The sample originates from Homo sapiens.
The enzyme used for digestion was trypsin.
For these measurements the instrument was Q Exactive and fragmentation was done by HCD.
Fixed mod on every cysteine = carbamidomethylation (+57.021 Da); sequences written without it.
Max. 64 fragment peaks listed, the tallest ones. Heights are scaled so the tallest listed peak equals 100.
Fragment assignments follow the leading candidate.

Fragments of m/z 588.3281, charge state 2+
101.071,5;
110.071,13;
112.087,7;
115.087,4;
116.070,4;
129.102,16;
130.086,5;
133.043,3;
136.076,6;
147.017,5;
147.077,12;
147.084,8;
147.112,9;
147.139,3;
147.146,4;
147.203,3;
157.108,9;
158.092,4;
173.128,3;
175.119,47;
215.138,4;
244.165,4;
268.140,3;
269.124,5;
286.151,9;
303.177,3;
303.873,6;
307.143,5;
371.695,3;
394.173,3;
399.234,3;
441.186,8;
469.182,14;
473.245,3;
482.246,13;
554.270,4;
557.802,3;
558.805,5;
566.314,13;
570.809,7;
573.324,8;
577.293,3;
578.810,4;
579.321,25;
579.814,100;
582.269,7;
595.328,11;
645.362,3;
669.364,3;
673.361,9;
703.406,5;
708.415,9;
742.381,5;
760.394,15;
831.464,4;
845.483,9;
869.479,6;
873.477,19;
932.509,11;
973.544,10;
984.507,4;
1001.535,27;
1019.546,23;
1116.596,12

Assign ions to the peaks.
* 579.814 = parent-NH3++
* 175.119 = y1
* 1001.535 = b9
* 579.321 = parent-H2O++
* 1019.546 = y9
* 873.477 = b8
* 760.394 = b7
* 932.509 = y8
* 973.544 = a9
* 673.361 = b6
* 286.151 = y2-NH3
* 157.108 = y1-H2O
* 845.483 = a8
* 112.087 = R-NH3 immonium
* 101.071 = Q immonium
* 703.406 = y6
* 742.381 = b7-H2O
* 831.464 = y7
* 158.092 = y1-NH3
* 984.507 = b9-NH3
* 399.234 = y3-NH3
* 473.245 = b4
* 371.695 = b7-H2O++
* 645.362 = a6
* 303.177 = y2

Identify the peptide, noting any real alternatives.
RSTQSLSLQR
Confidence in the match: confident

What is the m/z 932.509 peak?
At m/z 932.509: y8, corresponding to the last 8 residues (TQSLSLQR), charge 1+.

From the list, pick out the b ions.
b4, b6, b7, b8 and b9.

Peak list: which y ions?
y1, y2, y6, y7, y8 and y9.

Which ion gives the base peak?
The peak at m/z 579.814 is parent-NH3++: the whole peptide after loss of ammonia.